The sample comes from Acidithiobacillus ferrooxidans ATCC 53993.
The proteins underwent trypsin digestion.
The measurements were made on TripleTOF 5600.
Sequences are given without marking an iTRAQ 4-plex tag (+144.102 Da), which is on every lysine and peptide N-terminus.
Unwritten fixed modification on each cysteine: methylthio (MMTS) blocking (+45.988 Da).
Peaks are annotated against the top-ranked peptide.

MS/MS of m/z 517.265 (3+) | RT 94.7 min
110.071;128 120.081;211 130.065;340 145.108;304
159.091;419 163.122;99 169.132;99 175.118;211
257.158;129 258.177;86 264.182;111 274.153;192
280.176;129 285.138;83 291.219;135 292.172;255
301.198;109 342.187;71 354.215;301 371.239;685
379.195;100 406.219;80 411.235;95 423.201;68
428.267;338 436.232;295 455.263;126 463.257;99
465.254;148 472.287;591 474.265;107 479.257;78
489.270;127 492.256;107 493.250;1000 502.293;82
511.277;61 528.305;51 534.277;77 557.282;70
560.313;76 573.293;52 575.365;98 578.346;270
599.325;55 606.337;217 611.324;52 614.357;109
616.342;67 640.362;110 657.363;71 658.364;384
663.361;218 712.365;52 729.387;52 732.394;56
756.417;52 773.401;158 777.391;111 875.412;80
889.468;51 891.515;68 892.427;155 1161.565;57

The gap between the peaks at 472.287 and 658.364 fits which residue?
The gap is 186.077, which matches tryptophan (W), residue mass 186.079.

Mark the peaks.
120.081 imm F; 145.108 tag ion; 159.091 imm W; 175.118 y(1); 257.158 y(2)-NH3; 264.182 a(1); 292.172 b(1); 354.215 y(3)-NH3; 371.239 y(3); 436.232 b(3); 455.263 y(4)-NH3; 465.254 a(4); 472.287 y(4); 493.250 b(4); 606.337 b(5); 640.362 y(5)-H2O; 658.364 y(5); 663.361 b(6); 773.401 y(6); 777.391 b(7); 875.412 b(8)-NH3; 892.427 b(8)

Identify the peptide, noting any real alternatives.
FSGGLGNDWTPVR
Match probability: 99%